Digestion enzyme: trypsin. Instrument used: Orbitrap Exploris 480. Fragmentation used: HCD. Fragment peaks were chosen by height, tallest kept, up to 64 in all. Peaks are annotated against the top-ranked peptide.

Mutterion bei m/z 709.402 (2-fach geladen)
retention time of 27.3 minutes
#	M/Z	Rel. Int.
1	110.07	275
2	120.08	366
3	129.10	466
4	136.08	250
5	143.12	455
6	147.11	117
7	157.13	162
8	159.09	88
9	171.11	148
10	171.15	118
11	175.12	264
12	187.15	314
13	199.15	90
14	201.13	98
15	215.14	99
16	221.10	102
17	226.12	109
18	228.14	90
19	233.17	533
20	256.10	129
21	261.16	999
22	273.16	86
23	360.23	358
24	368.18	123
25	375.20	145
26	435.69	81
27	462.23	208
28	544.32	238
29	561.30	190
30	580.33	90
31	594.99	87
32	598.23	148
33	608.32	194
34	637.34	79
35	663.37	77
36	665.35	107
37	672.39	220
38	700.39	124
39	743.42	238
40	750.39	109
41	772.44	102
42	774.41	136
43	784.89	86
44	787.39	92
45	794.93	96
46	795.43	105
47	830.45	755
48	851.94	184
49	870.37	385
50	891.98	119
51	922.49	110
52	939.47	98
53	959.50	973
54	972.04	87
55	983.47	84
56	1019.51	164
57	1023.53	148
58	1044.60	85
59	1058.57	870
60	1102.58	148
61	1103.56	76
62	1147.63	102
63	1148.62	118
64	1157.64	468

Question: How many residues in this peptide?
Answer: 13 residues long.

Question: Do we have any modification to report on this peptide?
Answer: No modification to report.

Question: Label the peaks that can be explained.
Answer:
y1 +R: 175.12
y5: 544.32
y7 +AQ: 743.42
y8 +S: 830.45
y9 +E: 959.50
y10 +V: 1058.57
y11 +V: 1157.64
b2 +FL: 261.16
b3 +V: 360.23
a2: 233.17
parent-18^2: 700.39
int. VV-28: 171.15
int. VV: 199.15
Imm-F: 120.08

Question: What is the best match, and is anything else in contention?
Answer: FLVVESAQGQLAR
Confidence: 99%

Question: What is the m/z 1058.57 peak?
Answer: Identity of m/z 1058.57: y10 - the last 10 residues (VESAQGQLAR), charge 1+.

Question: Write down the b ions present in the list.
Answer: b2 and b3.

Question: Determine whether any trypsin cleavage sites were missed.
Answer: No missed sites.